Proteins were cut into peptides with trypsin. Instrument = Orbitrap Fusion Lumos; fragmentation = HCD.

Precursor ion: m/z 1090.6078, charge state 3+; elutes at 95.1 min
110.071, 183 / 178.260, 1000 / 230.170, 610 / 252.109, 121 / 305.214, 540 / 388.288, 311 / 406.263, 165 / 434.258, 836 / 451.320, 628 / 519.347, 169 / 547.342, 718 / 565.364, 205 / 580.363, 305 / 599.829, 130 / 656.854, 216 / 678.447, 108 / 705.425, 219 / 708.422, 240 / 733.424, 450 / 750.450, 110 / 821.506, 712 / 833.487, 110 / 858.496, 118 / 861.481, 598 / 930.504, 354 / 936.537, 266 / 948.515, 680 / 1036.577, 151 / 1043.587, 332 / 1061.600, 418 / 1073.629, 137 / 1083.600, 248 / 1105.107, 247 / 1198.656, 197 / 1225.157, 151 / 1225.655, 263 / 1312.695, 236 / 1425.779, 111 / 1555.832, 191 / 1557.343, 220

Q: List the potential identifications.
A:
1. [+304.2071]-ELWQSIHNLEAEK[+304.2071]FDLQEK[+304.2071] 0.99

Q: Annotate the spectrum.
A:
- b1, 434.258
- b2, 547.342
- y4, 821.506
- b5, 948.515
- y1, 451.320
- b4, 861.481
- cleaved tag, 305.214
- b3, 733.424
- b6, 1061.600
- b5-H2O, 930.504
- b6-H2O, 1043.587
- y2, 580.363
- y5, 936.537
- b15²⁺ M+1, 1225.655
- y6, 1083.600
- y13²⁺, 1105.107
- y3, 708.422
- b8, 1312.695
- a3, 705.425
- b8²⁺, 656.854
- b7, 1198.656
- Imm-H, 110.071
- a2, 519.347
- a1, 406.263
- y12²⁺, 1036.577
- b15²⁺, 1225.157
- b7²⁺, 599.829
- internal HN, 252.109
- y9²⁺, 858.496
- b9, 1425.779
- a4, 833.487

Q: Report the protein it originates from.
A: Troponin T, cardiac muscle (Tnnt2, P50752), residues 248 to 266.

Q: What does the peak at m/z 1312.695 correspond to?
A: m/z 1312.695 is due to b8, that is, the first 8 residues (ELWQSIHN), charge 1+.

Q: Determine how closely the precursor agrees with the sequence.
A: The computed m/z is 1090.6044; the error is therefore +3.1 ppm.

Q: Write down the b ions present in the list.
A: b1, b2, b3, b4, b5, b6, b7, b8, b9 and b15.